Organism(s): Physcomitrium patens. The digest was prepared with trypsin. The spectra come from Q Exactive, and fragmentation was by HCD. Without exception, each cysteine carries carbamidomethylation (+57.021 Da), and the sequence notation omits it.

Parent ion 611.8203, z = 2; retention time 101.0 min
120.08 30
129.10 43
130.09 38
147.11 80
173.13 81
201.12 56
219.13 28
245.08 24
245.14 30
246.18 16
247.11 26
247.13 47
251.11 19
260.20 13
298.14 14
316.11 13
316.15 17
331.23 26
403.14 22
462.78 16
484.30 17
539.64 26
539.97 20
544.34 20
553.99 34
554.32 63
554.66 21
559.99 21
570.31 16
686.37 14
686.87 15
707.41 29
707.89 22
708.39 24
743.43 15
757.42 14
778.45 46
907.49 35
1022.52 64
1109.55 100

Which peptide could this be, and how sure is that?
ISDEAYNVALK
Estimated probability: 99%

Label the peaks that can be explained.
y10+ 1109.55
a2+ 173.13
y1+ 147.11
y9+ 1022.52
b2+ 201.12
y7+ 778.45
y1-H2O+ 129.10
y1-NH3+ 130.09
y8+ 907.49
y6+ 707.41
y3+ 331.23
internal-DE 245.08
internal-SDEA 403.14
y5+ 544.34
b3+ 316.15
b3-H2O+ 298.14
internal-DEA 316.11
y2+ 260.20

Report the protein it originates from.
AAA+ ATPase domain-containing protein (LOC112275748, A0A2K1IJD0), residues 633 to 643.